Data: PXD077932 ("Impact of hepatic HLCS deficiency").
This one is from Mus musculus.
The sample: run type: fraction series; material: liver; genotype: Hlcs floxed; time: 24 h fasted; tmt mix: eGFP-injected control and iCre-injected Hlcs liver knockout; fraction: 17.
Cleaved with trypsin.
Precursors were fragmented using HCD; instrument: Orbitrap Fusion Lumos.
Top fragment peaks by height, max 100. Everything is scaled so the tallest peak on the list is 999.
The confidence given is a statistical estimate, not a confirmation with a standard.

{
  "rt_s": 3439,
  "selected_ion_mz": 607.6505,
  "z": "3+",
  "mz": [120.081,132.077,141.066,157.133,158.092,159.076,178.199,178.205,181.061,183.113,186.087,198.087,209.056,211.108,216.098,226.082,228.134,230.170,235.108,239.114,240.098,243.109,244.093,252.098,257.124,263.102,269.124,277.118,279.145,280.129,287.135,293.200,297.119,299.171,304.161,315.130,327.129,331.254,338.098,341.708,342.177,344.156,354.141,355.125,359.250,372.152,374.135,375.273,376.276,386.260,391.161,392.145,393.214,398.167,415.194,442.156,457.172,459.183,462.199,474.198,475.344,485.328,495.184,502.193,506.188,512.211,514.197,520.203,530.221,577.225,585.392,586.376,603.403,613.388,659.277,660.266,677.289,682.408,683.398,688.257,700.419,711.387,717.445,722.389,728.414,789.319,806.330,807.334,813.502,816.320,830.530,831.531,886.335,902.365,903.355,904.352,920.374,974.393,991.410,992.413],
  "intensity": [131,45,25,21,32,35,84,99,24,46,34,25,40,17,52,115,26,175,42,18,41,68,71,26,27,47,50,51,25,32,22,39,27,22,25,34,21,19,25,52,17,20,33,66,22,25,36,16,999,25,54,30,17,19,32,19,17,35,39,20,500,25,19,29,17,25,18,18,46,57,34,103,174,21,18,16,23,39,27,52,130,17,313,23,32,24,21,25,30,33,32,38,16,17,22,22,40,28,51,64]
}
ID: ASQQDFENALNQVK(+229.16)
Est. probability: 99%
Alternatives: none
Explained intensity: 72% | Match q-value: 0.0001 | Protein: Enoyl-CoA delta isomerase 2 (Eci2, Q9WUR2) | Residues: 36-49 | Protein's organism: Mus musculus | Precursor neutral mass: 1819.930 Da
Ions assigned:
y1 +K(+229.16) 376.276
y2 +V 475.344
y3 +Q 603.403
y4 +N 717.445
y5 +L 830.530
b2 +AS 159.076
b3 +Q 287.135
b4 +Q 415.194
b5 +D 530.221
b6 +F 677.289
b7 +E 806.330
b8 +N 920.374
b9 +A 991.410
y1-NH3 359.250
y3-H2O 585.392
y3-NH3 586.376
y4-NH3 700.419
y5-NH3 813.502
b2-H2O 141.066
b3-H2O 269.124
b4-NH3 398.167
b5-H2O 512.211
b6-H2O 659.277
b6-NH3 660.266
b8-H2O 902.365
b8-NH3 903.355
b9-NH3 974.393
int NA-CO 158.092
int NA 186.087
int SQ-H2O 198.087
int SQ 216.098
int LN 228.134
int DF-CO 235.108
int NQ 243.109
int QD 244.093
int QQ 257.124
int DF 263.102
int FE 277.118
int ENA-H2O 297.119
int NAL 299.171
int ENA 315.130
int NQV 342.177
int SQQ 344.156
int QQD 372.152
int DFE-H2O 374.135
int QDF 391.161
int DFE 392.145
int SQQD 459.183
int FENA 462.199
int DFEN 506.188
int QDFE 520.203
immonium F 120.081
cleaved tag 230.170
b8-NH3 isotope 904.352